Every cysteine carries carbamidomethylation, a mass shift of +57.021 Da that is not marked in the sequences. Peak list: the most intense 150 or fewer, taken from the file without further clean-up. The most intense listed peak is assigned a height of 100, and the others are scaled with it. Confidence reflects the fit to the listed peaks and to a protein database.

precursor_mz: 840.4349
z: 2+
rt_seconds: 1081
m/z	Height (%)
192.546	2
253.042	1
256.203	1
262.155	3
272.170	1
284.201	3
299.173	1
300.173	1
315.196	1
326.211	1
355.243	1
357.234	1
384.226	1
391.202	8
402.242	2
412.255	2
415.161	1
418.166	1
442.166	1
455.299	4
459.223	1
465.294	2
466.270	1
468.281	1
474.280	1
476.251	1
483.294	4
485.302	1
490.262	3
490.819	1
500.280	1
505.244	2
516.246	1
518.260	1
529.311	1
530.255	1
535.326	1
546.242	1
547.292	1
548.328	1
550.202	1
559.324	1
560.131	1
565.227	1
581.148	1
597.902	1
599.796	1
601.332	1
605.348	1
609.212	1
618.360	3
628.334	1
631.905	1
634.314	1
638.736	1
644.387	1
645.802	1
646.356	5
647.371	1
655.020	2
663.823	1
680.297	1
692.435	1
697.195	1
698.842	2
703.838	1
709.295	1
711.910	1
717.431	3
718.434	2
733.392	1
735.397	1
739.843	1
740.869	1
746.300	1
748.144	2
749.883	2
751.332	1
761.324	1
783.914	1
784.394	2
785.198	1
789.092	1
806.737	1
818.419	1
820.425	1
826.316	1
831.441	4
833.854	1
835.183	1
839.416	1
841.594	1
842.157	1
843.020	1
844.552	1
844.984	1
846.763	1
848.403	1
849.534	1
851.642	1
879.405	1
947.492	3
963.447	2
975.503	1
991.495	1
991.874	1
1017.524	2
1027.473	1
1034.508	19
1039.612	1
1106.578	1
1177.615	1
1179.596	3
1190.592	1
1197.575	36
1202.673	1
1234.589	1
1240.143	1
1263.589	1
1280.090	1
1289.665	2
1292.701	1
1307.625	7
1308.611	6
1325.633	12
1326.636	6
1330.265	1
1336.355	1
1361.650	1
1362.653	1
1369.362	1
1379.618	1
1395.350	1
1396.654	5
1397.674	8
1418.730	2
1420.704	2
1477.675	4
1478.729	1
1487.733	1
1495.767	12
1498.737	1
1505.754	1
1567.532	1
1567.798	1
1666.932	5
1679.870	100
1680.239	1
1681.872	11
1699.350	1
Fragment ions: y2 262.155 | y3 391.202 | y4 490.262 | y5 618.360 | y6 717.431 | y8 947.492 | y9 1034.508 | y10 1197.575 | y11 1325.633 | y12 1396.654 | y12^2 698.842 | y13 1495.767 | b3 284.201 | b5 483.294 | b6 646.356 | b7 733.392 | b8 848.403 | b9 963.447 | b11 1190.592 | b12 1289.665 | b13 1418.730 | b14 1505.754 | y5-NH3 601.332 | y11-H2O 1307.625 | y11-NH3 1308.611 | y13-NH3 1478.729 | b5-NH3 466.270 | b14-H2O 1487.733 | a3 256.203 | a5 455.299 | a8 820.425 | p-H2O^2 831.441 | p 1679.870 | internal VAQ 299.173 | internal VAQ+i 300.173 | y6+i 718.434 | y11+i 1326.636
Putative peptide: IAVAQYSDDVKVESR (0.99)
Modified residues: none; Formula: C72H118N20O26; Monoisotopic mass: 1678.8526 Da; Share of listed intensity explained: 71%; Backbone bonds with an ion: 13 of 14; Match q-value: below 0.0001; Protein: Collagen alpha-3(VI) chain (COL6A3, P12111); Taxon: Homo sapiens; Precursor neutral mass: 1678.855 Da

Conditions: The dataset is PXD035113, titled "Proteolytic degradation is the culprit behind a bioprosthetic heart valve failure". The analysed material came from Homo sapiens. The digestion used trypsin. The mass spectrometer used for acquisition was maXis.